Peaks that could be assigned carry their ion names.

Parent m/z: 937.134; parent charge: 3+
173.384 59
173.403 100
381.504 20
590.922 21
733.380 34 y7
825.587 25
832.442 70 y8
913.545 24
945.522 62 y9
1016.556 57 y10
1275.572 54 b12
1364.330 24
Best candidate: FEAGGVLDPEEMIYELAIVDLTDAAK, probability 0.60
Observed mass: 2808.380 Da

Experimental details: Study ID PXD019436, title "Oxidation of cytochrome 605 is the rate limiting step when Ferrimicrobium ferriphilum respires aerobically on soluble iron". Sample source (organism): Ferrimicrobium acidiphilum DSM 19497. Sample details: run type: fraction series; strain: DSM 19497; material: cells; fraction: basic reverse phase fraction 11. The protease here was trypsin. Setup: Orbitrap Fusion, HCD.